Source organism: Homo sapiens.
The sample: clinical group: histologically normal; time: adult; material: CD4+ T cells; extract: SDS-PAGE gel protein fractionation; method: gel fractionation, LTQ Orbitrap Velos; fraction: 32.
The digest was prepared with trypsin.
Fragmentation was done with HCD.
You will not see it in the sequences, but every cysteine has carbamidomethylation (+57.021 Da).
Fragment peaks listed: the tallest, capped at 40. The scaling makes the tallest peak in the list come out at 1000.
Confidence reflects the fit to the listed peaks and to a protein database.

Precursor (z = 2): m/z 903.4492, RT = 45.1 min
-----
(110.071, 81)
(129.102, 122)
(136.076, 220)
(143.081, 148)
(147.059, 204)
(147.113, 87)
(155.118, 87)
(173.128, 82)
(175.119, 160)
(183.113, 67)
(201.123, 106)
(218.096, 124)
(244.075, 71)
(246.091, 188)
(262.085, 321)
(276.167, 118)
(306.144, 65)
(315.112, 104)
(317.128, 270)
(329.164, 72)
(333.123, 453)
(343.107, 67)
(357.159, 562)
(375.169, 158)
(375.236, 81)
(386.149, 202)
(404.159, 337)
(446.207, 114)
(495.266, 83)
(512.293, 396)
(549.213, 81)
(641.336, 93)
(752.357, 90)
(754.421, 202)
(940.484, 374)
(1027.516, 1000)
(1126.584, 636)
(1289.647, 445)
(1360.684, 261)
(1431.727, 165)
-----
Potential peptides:
  (carb)-ISMAAYVSGELEHVTR (firm)
PTMs: carbamylation on the N-terminus | Chemical formula: C77H124N22O26S | Calculated mass: 1804.8778 Da | Precursor error: +3.4 ppm | Share of listed intensity explained: 68% | Bond coverage: 12 of 15 | Protein match: ATP-dependent 6-phosphofructokinase, liver type (PFKL, P17858) | Residues: 756-771 | Organism: Homo sapiens | Observed mass: 1804.884 Da
Peak assignments: 110.071 (imm H), 129.102 (a1), 136.076 (imm Y), 143.081 (int AA), 173.128 (int VT-CO), 175.119 (y1), 183.113 (int VT-H2O), 201.123 (int VT), 276.167 (y2), 306.144 (int AAY), 357.159 (b3-H2O), 375.169 (b3), 375.236 (y3), 446.207 (b4), 495.266 (y4-NH3), 512.293 (y4), 641.336 (y5), 754.421 (y6), 940.484 (y8), 1027.516 (y9), 1126.584 (y10), 1289.647 (y11), 1360.684 (y12), 1431.727 (y13)